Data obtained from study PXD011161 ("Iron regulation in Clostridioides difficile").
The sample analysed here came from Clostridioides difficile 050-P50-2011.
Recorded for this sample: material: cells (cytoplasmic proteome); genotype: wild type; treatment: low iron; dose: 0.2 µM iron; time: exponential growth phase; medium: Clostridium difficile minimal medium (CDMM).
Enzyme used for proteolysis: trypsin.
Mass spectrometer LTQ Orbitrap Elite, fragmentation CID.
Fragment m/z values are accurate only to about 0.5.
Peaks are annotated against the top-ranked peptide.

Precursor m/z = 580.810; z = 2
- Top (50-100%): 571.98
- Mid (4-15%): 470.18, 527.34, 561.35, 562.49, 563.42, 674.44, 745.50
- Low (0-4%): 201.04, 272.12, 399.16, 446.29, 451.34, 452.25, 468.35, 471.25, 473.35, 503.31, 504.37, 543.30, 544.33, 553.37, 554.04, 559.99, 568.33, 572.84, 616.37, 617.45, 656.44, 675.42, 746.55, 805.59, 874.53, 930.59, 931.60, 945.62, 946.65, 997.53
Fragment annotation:
399.16,b4-NH3
446.29,y4
470.18,b5-NH3
471.25,b5-NH3 iso1
561.35,y5
571.98,precursor-H2O++
656.44,y6-H2O
674.44,y6
675.42,y6 iso1
745.50,y7
746.55,y7 iso1
874.53,y8
945.62,y9
946.65,y9 iso1
Top candidate: QSAEALDSVLK (0.99)
Modified residues: none | Theoretical neutral mass: 1159.6085 Da | Bond coverage: 6 of 10